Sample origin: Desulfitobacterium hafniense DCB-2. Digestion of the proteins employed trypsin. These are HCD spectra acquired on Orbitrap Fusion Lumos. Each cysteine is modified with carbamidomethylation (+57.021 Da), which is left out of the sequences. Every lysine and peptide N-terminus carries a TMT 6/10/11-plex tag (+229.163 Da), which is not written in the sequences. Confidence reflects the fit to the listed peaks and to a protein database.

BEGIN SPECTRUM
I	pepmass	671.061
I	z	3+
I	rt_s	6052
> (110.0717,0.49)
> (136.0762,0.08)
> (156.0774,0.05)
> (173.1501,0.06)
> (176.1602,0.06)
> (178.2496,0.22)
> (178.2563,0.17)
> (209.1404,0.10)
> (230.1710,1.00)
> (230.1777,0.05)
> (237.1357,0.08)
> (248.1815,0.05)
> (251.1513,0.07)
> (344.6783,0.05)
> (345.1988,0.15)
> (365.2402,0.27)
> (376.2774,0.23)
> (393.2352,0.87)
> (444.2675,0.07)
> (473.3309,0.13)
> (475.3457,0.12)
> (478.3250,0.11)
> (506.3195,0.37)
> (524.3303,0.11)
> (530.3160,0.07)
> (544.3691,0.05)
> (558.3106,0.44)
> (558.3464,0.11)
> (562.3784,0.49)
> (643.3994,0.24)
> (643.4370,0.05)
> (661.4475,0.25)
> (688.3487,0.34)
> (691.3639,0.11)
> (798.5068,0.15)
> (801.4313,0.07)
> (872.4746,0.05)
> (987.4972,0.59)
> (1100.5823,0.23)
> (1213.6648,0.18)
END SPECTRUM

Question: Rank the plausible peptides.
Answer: TNQDIADLLHVSVK, probability 99%

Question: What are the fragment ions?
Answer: 110.0717 -> immonium H, 230.1710 -> whole tag, 376.2774 -> y(1), 475.3457 -> y(2), 544.3691 -> y(3)-H2O, 562.3784 -> y(3), 643.4370 -> y(4)-H2O, 661.4475 -> y(4), 688.3487 -> b(4), 798.5068 -> y(5), 801.4313 -> b(5), 872.4746 -> b(6), 987.4972 -> b(7), 1100.5823 -> b(8), 1213.6648 -> b(9)